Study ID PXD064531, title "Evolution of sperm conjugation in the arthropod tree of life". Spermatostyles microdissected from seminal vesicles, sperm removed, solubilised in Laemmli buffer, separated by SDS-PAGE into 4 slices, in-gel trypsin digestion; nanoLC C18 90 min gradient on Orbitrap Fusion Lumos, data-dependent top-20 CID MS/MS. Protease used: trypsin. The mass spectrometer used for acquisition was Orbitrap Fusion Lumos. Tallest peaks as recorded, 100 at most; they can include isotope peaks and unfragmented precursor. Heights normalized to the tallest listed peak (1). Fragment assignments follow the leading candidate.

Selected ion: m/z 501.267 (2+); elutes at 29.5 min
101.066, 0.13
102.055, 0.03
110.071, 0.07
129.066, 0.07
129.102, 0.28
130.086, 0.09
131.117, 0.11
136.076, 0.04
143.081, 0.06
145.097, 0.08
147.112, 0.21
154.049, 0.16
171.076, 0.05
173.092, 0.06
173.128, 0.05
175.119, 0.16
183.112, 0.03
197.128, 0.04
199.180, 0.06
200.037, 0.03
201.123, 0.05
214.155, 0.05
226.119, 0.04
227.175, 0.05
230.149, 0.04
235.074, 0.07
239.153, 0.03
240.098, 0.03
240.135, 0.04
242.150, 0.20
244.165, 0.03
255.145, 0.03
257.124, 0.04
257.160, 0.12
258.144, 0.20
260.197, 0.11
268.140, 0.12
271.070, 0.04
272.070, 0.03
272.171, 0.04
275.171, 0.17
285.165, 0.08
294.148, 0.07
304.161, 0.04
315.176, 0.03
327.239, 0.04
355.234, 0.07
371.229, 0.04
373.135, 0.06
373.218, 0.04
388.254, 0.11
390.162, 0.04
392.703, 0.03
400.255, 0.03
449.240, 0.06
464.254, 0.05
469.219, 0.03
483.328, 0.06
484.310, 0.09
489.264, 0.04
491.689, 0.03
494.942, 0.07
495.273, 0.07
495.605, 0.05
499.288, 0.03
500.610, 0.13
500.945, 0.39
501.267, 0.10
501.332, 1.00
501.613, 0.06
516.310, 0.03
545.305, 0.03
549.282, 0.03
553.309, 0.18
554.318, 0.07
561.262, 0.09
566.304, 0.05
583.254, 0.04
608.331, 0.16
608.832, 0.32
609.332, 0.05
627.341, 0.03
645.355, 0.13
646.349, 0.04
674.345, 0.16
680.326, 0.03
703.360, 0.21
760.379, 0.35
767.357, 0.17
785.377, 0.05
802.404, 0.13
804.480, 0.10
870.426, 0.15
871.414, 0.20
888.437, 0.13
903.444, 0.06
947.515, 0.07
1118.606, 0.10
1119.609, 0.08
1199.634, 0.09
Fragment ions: 102.055 Imm-E, 129.102 y1-H2O, 130.086 y1-NH3, 147.112 y1, 214.155 a2, 242.150 b2, 260.197 y2, 371.229 y3-NH3, 373.135 QDE internal, 388.254 y3, 499.288 y4-NH3, 501.267 p 2+, 516.310 y4, 627.341 y5-H2O, 645.355 y5, 760.379 y6, 870.426 y7-H2O, 871.414 y7-NH3, 888.437 y7
Candidate: IQDEQQIK - very strong, 99%
Modified residues: none
Formula: C42H72N12O16
Explained intensity: 24%
Cleavages seen: 7 of 7
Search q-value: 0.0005
Neutral mass: 1000.519 Da
Residues the ladder does not order: none